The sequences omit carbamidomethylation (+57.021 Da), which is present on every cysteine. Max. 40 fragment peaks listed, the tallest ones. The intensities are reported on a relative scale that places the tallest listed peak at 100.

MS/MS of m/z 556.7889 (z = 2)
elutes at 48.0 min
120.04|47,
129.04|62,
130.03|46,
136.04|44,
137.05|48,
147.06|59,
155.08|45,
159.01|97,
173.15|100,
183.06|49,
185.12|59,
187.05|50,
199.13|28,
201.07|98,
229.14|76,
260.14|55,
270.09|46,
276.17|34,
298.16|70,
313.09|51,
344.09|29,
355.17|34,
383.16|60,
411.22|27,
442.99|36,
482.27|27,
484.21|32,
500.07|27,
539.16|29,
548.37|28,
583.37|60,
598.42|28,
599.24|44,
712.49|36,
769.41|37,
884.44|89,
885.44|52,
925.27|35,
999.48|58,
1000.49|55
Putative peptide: LDDWTVIDK(+8.01) (99%)
Modifications: a heavy SILAC label on K9
Share of listed intensity explained: 44%
Bonds covered: 8 of 8
Protein: General negative regulator of transcription subunit 3 (NOT3, P06102)
Organism: Saccharomyces cerevisiae
Precursor neutral mass: 1111.563 Da
Interpreted peaks:
- 201.07: a2
- 159.01: imm. W
- 884.44: y7
- 229.14: b2
- 583.37: y5
- 383.16: y3
- 999.48: y8
- 885.44: y7+i
- 137.05: y1-H2O
- 270.09: y2
- 155.08: y1
- 769.41: y6
- 442.99: y7²⁺
- 344.09: b3
- 482.27: y4
- 500.07: y8²⁺

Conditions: The sample was prepared from Saccharomyces cerevisiae. Recorded for this sample: material: chromatin fraction. Digestion: trypsin. Acquisition: HCD on Orbitrap Fusion. The fragment scans are low resolution (about ±0.5 m/z).